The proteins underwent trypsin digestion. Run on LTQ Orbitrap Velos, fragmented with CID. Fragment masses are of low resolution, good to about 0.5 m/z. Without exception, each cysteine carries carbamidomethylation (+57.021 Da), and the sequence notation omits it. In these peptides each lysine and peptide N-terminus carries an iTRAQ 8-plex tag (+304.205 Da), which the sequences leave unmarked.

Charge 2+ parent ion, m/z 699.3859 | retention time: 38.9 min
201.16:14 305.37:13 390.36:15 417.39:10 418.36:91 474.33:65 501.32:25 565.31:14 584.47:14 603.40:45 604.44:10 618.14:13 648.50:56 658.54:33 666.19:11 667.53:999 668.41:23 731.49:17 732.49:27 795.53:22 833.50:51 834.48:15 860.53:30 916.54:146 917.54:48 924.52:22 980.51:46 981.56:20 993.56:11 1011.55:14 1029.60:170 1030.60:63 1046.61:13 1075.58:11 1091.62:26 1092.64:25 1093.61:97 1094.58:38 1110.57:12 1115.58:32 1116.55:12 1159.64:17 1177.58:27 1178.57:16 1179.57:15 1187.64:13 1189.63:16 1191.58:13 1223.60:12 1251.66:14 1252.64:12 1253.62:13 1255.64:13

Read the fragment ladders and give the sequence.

Precursor m/z 699.3859 at 2+ works out to 1396.757 Da neutral mass.

Start at 19.018 (water plus a proton) and follow the y series from the C-terminus:
y ion 474.33: +455.31 = residues left unassigned
y ion 603.40: +129.07 = E
y ion 732.49: +129.09 = E
y ion 833.50: +101.01 = T
y ion 980.51: +147.01 = possibly F, or M(+15.99)
Gap from the last y ion to MH+: 417.25 = L/I with the terminal +304.21

Start at 1.007 (a proton) and follow the b series from the N-terminus:
b1 418.36: +417.35 = L/I with the terminal +304.21
b ion 795.53: +377.17 = residues left unassigned
b ion 924.52: +128.99 = E
b ion 1011.55: +87.03 = S
Beyond the last b ion, up to the whole peptide (MH+, less water): 368.20 = residues left unassigned

From these steps alone: L<gap 147.01>TEES<gap 368.20>. I and L are not distinguished.

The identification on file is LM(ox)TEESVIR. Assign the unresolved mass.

Gap 147.01 -> M(ox) (147.035)
Gap 368.20 -> VIR (368.254)
The peptide's calculated mass is 1396.754 Da.

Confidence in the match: confident
Ion assignments:
418.36 b_1
474.33 y_4
603.40 y_5
604.44 y_5 isotope
648.50 b_3-H2O
732.49 y_6
795.53 b_4
833.50 y_7
834.48 y_7 isotope
924.52 b_5
980.51 y_8
981.56 y_8 isotope
1011.55 b_6
1093.61 b_7-NH3
1094.58 b_7-NH3 isotope